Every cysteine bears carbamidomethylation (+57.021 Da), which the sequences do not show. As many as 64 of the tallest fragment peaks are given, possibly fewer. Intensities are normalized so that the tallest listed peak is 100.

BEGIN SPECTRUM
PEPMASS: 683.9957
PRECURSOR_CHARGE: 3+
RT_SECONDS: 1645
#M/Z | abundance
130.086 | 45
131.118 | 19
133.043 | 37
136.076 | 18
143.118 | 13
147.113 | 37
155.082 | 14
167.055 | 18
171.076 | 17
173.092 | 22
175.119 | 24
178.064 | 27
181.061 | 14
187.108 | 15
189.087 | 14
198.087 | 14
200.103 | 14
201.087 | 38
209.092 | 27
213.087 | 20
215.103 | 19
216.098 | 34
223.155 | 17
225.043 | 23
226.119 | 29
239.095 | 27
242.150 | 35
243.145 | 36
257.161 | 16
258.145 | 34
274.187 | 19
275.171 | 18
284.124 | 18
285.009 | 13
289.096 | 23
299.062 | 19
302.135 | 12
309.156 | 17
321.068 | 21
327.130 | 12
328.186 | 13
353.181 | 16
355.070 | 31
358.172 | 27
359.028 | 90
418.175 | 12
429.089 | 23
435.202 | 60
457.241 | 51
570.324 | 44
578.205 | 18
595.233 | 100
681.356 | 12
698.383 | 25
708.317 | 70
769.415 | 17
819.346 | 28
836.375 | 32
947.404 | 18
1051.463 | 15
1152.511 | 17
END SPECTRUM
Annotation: 147.113 (y1 +K), 275.171 (y2 +Q), 435.202 (y3 +C), 595.233 (y4 +C), 708.317 (y5 +L), 836.375 (y6 +Q), 1051.463 (y8 +SQ), 1152.511 (y9 +T), 243.145 (b2 +NK), 358.172 (b3 +D), 457.241 (b4 +V), 570.324 (b5 +L), 698.383 (b6 +Q), 769.415 (b7 +A), 130.086 (y1-NH3), 257.161 (y2-H2O), 258.145 (y2-NH3), 418.175 (y3-NH3), 578.205 (y4-NH3), 819.346 (y6-NH3), 947.404 (y7-NH3), 226.119 (b2-NH3), 171.076 (b3-NH3 2+), 681.356 (b6-NH3), 173.092 (int(AE-CO)), 187.108 (int(DV-CO)), 189.087 (int(TS)), 198.087 (int(SQ-H2O)), 200.103 (int(QA)), 201.087 (int(AE)), 215.103 (int(DV)), 216.098 (int(SQ)), 242.150 (int(LQ)), 284.124 (int(AET-H2O)), 289.096 (int(CQ)), 302.135 (int(AET)), 321.068 (int(CC)), 328.186 (int(DVL)), 133.043 (immonium C(cam))
Match: NKDVLQAETSQQLCCQK
Chance of being right: 99%
Other candidates: none
PTMs: only the fixed ones; Calculated mass: 2048.9619 Da; Error: +1.6 ppm; Bond coverage: 14 of 16; From protein: Sorting nexin (SNX6, A0A9L0TTN2); Taxon: Equus caballus; Residues the ladder does not order: N1-K2, S10-Q11

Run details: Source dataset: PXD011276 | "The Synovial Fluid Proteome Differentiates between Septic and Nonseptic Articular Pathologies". The sample comes from Equus caballus. Experimental condition: material: synovial fluid; health: healthy; collection: post mortem, abattoir; extract: ProteoMiner low-abundance protein enrichment, on-bead tryptic digest. Cleavage enzyme: trypsin. The experiment used Q Exactive as its mass spectrometer.